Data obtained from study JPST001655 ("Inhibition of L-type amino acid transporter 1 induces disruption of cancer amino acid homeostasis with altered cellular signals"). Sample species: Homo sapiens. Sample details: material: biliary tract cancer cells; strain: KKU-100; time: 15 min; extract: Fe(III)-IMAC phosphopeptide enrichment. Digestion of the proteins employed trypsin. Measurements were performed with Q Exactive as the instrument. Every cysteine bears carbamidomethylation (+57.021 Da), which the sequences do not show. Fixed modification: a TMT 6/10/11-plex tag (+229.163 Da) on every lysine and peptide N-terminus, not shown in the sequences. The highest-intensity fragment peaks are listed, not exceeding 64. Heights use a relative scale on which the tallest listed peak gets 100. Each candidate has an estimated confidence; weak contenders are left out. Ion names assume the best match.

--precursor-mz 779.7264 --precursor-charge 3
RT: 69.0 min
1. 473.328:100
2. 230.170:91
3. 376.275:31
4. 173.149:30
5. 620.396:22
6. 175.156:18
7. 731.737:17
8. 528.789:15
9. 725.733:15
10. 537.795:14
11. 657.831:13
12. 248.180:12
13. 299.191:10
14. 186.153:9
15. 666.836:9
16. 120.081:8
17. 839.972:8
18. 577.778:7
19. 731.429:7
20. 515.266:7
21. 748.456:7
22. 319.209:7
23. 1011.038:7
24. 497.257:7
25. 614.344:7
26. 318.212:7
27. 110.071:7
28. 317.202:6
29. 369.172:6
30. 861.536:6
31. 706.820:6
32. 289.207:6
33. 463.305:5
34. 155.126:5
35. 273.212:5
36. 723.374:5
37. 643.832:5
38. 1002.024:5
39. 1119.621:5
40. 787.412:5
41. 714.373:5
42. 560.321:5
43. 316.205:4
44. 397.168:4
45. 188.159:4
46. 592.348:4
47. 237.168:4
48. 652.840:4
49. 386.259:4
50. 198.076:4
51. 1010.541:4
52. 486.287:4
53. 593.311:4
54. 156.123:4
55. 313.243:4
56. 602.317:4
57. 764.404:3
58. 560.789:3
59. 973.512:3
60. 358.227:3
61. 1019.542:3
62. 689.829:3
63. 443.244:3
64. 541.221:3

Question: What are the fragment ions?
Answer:
120.081 → immonium F
230.170 → tag ion
237.168 → y2++
369.172 → a1
376.275 → y1
397.168 → b1
473.328 → y2
560.321 → y10+++
560.789 → b6-H3PO4++
620.396 → y3
689.829 → b8-H3PO4++
731.429 → y4-NH3
748.456 → y4
839.972 → y10++
861.536 → y5
1119.621 → y7

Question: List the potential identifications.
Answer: S[Phospho]M[Oxidation]DKSDEELQFPK
Est. probability: 85%
Other contenders: SM[Oxidation]DKS[Phospho]DEELQFPK (10%)
Positional isomers that this scan does not fully resolve.